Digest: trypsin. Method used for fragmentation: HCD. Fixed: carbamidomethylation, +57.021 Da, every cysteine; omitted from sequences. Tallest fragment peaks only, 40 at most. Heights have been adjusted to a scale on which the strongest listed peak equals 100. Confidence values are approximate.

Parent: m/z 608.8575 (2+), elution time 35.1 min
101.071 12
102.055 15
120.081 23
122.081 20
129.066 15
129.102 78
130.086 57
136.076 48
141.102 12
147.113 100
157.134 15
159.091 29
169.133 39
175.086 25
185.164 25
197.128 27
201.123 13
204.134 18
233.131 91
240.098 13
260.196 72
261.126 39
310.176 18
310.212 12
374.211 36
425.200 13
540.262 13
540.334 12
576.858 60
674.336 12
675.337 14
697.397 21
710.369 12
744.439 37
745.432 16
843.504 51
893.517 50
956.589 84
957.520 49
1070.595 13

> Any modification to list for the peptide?
Yes. To be listed: oxidation on M1.

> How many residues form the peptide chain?
It contains 10 residues.

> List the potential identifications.
M(ox)ILVVRNDLK
Probability correct: 0.99

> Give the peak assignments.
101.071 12 n/a
102.055 15 n/a
120.081 23 n/a
122.081 20 n/a
129.066 15 n/a
129.102 78 y1-H2O
130.086 57 y1-NH3
136.076 48 n/a
141.102 12 n/a
147.113 100 y1
157.134 15 n/a
159.091 29 n/a
169.133 39 n/a
175.086 25 n/a
185.164 25 n/a
197.128 27 b2-CH4SO
201.123 13 n/a
204.134 18 n/a
233.131 91 a2
240.098 13 n/a
260.196 72 y2
261.126 39 b2
310.176 18 n/a
310.212 12 b3-CH4SO
374.211 36 b3
425.200 13 n/a
540.262 13 n/a
540.334 12 n/a
576.858 60 p-CH4SO(2+)
674.336 12 n/a
675.337 14 n/a
697.397 21 n/a
710.369 12 n/a
744.439 37 y6
745.432 16 n/a
843.504 51 y7
893.517 50 b8-CH4SO
956.589 84 y8
957.520 49 b8
1070.595 13 b9